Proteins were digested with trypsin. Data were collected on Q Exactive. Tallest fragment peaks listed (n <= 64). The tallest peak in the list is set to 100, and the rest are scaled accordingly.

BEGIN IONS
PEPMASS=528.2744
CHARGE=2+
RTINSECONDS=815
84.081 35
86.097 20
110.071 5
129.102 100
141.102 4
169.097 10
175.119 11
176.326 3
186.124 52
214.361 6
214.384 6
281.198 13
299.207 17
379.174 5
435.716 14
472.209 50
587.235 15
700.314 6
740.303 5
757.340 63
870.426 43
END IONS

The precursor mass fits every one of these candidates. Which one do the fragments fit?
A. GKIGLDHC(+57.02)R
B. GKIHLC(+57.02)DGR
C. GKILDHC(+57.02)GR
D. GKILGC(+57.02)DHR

A, GKIGLDHC(+57.02)R.

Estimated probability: 99%
Interpreted peaks:
84.081	imm(K-NH3)
86.097	imm(L/I)
110.071	imm(H)
169.097	b2-NH3
175.119	y1
186.124	b2
281.198	b3-H2O
299.207	b3
379.174	y6²⁺
435.716	y7²⁺
472.209	y3
587.235	y4
700.314	y5
757.340	y6
870.426	y7